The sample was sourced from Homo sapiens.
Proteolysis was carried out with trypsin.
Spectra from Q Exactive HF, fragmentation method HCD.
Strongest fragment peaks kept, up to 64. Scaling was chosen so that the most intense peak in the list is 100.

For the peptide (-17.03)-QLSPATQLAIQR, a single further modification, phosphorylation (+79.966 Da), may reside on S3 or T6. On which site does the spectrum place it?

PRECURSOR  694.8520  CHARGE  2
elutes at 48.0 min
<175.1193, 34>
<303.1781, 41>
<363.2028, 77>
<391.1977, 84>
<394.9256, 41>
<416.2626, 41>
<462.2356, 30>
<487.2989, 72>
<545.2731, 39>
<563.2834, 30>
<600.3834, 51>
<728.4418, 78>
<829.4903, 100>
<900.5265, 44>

Judged by y7 at 829.4903 and y8 at 900.5265, the fit is to S3 and not to T6. The peptide is (-17.03)-QLS(+79.97)PATQLAIQR, with the modification on S3.

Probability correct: 99%
Peak assignments: 175.12 -> y1, 303.18 -> y2, 416.26 -> y3, 487.30 -> y4, 600.38 -> y5, 728.44 -> y6, 829.49 -> y7, 900.53 -> y8, 391.20 -> b4-98, 462.24 -> b5-98, 563.28 -> b6-98